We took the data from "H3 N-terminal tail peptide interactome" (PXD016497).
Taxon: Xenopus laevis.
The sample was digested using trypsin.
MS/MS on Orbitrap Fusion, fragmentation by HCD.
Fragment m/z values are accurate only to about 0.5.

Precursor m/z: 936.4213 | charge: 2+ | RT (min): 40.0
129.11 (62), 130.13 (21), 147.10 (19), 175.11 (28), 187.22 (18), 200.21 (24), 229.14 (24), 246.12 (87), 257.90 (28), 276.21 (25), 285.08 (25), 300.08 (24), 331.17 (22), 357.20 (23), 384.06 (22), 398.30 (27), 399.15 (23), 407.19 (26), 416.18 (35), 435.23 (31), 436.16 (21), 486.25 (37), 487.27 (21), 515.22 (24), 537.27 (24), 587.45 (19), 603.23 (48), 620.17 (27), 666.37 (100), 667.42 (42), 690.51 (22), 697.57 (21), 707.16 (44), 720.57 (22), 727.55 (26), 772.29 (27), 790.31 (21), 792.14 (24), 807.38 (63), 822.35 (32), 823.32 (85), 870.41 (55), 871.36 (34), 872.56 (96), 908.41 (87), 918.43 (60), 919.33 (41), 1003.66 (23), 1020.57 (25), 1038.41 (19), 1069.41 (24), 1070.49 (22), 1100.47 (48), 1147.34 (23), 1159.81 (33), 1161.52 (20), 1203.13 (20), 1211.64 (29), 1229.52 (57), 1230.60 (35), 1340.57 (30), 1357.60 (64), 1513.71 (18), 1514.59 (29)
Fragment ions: y1-H2O 129.11, y1 147.10, b2-NH3 229.14, b2 246.12, y2 276.21, a3 331.17, b4-H2O 398.30, b4 416.18, b5 515.22, y6-NH3 603.23, y6 620.17, y7 707.16, b7 772.29, y8 870.41, y8 isotope 871.36, y10 1100.47, y11 1229.52, y11 isotope 1230.60, y12-NH3 1340.57, y12 1357.60, y14 1513.71
Best match: MNLGVQETEYSSDAAEK
Conf.: confident
Lower-ranked matches: nothing close
Modified residues: none; Molecular formula: C77H122N20O32S; Calculated mass: 1870.8255 Da; Explained intensity: 36%; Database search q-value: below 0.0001